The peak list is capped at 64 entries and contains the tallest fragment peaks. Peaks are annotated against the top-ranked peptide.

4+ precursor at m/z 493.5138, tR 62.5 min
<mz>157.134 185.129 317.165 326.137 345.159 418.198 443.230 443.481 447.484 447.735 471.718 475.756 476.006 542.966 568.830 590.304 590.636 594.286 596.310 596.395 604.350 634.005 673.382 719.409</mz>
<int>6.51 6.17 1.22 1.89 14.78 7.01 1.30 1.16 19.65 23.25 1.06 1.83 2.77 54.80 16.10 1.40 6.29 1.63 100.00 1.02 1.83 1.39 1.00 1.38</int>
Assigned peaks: 568.830 y10²⁺, 604.350 y11²⁺, 542.966 y15³⁺, 596.310 y16³⁺, 447.484 y16⁴⁺, 634.005 y17³⁺, 475.756 y17⁴⁺, 185.129 b2, 345.159 b3, 418.198 b8²⁺, 157.134 a2, 317.165 a3, 447.735 y16⁴⁺+i, 476.006 y17⁴⁺+i
Sequence: ALC[+57.0215]PANHAPLREQGAIPR (fairly confident)
Molecular formula: C84H139N29O24S
Theoretical neutral mass: 1970.0268 Da
Source protein: Catenin beta-1 (Ctnnb1, Q02248)
Residues: 518-535
Protein's organism: Mus musculus
Neutral mass: 1970.026 Da

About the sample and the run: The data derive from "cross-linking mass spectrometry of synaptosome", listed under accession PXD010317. The sample is from Mus musculus. Conditions of this sample: run type: fraction series; strain: C57BL/6; material: hippocampus; extract: synaptosome fraction; treatment: DSSO cross-linking; fraction: SCX fraction 19. Digestion protease: trypsin. The mass spectrometer used was LTQ Orbitrap Elite, with CID as the fragmentation method.